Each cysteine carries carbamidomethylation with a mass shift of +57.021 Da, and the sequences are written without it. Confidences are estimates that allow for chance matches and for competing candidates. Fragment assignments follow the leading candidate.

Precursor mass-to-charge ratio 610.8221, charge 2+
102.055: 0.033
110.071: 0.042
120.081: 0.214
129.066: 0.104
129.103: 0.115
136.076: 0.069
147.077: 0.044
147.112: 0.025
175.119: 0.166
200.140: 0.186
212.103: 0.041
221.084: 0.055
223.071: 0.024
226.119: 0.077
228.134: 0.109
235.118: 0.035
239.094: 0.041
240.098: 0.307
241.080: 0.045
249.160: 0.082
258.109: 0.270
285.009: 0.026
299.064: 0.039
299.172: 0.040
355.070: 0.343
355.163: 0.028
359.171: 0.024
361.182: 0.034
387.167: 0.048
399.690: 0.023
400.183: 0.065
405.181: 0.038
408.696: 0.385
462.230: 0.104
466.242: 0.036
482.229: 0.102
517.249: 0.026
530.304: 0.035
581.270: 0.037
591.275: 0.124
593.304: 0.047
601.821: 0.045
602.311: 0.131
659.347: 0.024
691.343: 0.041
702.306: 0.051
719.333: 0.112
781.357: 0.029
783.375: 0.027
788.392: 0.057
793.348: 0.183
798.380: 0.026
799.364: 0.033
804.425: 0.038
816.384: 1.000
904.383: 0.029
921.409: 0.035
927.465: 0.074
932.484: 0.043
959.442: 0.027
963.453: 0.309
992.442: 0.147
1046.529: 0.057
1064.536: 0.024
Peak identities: 102.055 = immonium E, 136.076 = immonium Y, 175.119 = y1, 249.160 = a2, 530.304 = y4, 601.821 = p-H2O++, 602.311 = p-NH3++, 659.347 = y5, 691.343 = b5, 788.392 = y6, 804.425 = b6, 927.465 = y7-NH3, 932.484 = b7, 1046.529 = b8
Peptide call: YIREELQNR, probability 0.90
Formula: C52H85N17O17 | Precursor error: -1.1 ppm | Intensity explained: 14% | Backbone bonds with an ion: 6 of 8 | From protein: 3'3'-cGAMP-specific phosphodiesterase 2 (VC_A0210, Q9KMV8) | Stretches of unproven order: Y1-R3
Likely also present: NIAQPDDYQR [z=2] - 228.134 = b2, 299.172 = b3, 466.242 = y3, 581.270 = y4, 793.348 = y6, 921.409 = y7, 992.442 = y8

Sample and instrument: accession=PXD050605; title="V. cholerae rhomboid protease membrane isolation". Sample organism: Vibrio cholerae O1 biovar El Tor str. N16961. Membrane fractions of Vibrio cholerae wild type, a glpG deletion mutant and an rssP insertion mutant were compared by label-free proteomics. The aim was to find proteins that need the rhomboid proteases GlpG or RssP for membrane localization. The sample: strain: N16961; material: membrane fraction; fraction: gel band 10. Cleaved with trypsin. What were the spectra measured on? Orbitrap Fusion Lumos.